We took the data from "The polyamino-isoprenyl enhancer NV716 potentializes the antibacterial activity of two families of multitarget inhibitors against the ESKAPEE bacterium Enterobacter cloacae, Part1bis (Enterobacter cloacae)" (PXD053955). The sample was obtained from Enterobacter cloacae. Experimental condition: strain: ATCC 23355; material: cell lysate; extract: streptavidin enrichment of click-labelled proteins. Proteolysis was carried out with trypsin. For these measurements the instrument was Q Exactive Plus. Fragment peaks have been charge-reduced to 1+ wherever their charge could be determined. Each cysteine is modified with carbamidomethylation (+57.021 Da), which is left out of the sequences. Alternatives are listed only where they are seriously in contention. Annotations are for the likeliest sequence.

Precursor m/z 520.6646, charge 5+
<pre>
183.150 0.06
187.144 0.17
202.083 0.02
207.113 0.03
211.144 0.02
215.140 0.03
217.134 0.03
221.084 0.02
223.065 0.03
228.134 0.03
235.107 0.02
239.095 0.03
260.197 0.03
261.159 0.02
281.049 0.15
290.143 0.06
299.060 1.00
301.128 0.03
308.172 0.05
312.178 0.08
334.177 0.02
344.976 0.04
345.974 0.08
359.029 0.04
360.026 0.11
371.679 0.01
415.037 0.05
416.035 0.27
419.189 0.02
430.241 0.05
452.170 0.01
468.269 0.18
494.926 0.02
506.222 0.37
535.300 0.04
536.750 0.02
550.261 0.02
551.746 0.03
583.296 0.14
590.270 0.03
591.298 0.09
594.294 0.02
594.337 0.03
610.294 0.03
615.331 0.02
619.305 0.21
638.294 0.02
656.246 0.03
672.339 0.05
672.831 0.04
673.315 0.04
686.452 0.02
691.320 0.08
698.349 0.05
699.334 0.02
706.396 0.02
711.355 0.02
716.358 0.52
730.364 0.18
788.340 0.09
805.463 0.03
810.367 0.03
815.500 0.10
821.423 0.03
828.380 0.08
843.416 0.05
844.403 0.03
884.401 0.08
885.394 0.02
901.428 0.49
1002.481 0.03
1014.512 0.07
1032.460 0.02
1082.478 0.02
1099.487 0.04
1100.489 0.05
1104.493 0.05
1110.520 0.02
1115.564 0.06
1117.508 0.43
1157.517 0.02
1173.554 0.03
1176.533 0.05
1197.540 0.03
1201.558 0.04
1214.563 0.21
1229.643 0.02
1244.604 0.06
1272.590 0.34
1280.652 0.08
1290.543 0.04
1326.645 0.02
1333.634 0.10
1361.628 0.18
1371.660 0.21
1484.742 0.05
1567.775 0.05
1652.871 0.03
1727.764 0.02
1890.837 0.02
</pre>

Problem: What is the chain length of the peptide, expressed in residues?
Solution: Peptide length = 24 residues.

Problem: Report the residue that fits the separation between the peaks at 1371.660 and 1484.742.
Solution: Spacing 113.082 -> leucine or isoleucine (L/I), residue mass 113.084.

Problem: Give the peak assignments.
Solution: 312.178: y2, 468.269: y4, 583.296: y5, 730.364: y6, 844.403: y7, 901.428: y8, 1014.512: y9, 1115.564: y10, 308.172: b3, 535.300: b5, 821.423: b8, 1272.590: b12, 1371.660: b13, 1484.742: b14, 711.355: b20+++, 884.401: y8-NH3, 1567.775: b15-H2O, 1244.604: a12, 452.170: PHGC internal

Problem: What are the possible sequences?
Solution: GIHNLSQAPHGCVLTIGNFDGVHR
Certainty: 99%

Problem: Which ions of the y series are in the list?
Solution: y2, y4, y5, y6, y7, y8, y9 and y10.

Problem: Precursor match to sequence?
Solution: Since the calculated m/z is 520.6648, the error works out to -0.3 ppm.

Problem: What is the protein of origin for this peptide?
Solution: Riboflavin biosynthesis protein (TUM16652_21940, A0ABD0BQ20), residues 6 to 29.